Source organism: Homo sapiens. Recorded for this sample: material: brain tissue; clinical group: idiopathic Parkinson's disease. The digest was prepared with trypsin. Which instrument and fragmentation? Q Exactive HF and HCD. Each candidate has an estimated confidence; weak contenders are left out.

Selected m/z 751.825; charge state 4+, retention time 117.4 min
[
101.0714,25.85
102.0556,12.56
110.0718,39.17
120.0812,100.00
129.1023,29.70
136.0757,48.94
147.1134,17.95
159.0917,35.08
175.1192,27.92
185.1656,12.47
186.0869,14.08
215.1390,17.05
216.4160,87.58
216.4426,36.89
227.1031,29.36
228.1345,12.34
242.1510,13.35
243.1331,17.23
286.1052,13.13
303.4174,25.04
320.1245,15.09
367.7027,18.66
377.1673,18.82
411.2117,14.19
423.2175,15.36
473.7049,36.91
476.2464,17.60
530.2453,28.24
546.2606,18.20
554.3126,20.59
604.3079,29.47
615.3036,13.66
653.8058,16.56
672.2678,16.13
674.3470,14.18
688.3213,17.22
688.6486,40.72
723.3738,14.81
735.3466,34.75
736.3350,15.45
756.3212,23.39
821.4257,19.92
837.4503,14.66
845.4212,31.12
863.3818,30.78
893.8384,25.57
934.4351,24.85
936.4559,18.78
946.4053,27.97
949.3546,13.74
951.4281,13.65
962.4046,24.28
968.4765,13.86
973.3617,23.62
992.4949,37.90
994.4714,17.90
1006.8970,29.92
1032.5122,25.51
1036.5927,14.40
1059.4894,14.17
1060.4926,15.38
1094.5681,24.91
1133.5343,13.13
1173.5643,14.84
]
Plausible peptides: {"FGIHVYQFPEC[Carbamidomethyl]DSDEDEDFKQQDR": "fairly confident"}
Modified residues: carbamidomethylation on C11 | Calculated mass: 3003.2617 Da | Cleavages seen: 10 of 23 | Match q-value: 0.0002 | Protein: Septin-5 (SEPTIN5, Q99719) | Protein's organism: Homo sapiens | Precursor neutral mass: 3003.271 Da | Residues the ladder does not order: F1-V5, Y6-Q7, P9-E10, C11-D12, S13-E17, Q21-D23
Labelled peaks:
[
101.0714,25.85 = Q immonium
102.0556,12.56 = E immonium
110.0718,39.17 = H immonium
120.0812,100.00 = F immonium
129.1023,29.70 = unknown
136.0757,48.94 = Y immonium
147.1134,17.95 = unknown
159.0917,35.08 = unknown
175.1192,27.92 = y1
185.1656,12.47 = unknown
186.0869,14.08 = unknown
215.1390,17.05 = unknown
216.4160,87.58 = unknown
216.4426,36.89 = unknown
227.1031,29.36 = unknown
228.1345,12.34 = unknown
242.1510,13.35 = unknown
243.1331,17.23 = unknown
286.1052,13.13 = unknown
303.4174,25.04 = unknown
320.1245,15.09 = unknown
367.7027,18.66 = unknown
377.1673,18.82 = unknown
411.2117,14.19 = y6²⁺
423.2175,15.36 = b7²⁺
473.7049,36.91 = unknown
476.2464,17.60 = unknown
530.2453,28.24 = unknown
546.2606,18.20 = y4
554.3126,20.59 = b5
604.3079,29.47 = unknown
615.3036,13.66 = unknown
653.8058,16.56 = unknown
672.2678,16.13 = unknown
674.3470,14.18 = y5
688.3213,17.22 = unknown
688.6486,40.72 = unknown
723.3738,14.81 = unknown
735.3466,34.75 = unknown
736.3350,15.45 = unknown
756.3212,23.39 = y12²⁺
821.4257,19.92 = y6
837.4503,14.66 = unknown
845.4212,31.12 = b7
863.3818,30.78 = unknown
893.8384,25.57 = y14²⁺
934.4351,24.85 = unknown
936.4559,18.78 = y7
946.4053,27.97 = unknown
949.3546,13.74 = y15-H2O²⁺
951.4281,13.65 = unknown
962.4046,24.28 = unknown
968.4765,13.86 = unknown
973.3617,23.62 = unknown
992.4949,37.90 = b8
994.4714,17.90 = unknown
1006.8970,29.92 = y16²⁺
1032.5122,25.51 = unknown
1036.5927,14.40 = unknown
1059.4894,14.17 = unknown
1060.4926,15.38 = unknown
1094.5681,24.91 = unknown
1133.5343,13.13 = unknown
1173.5643,14.84 = unknown
]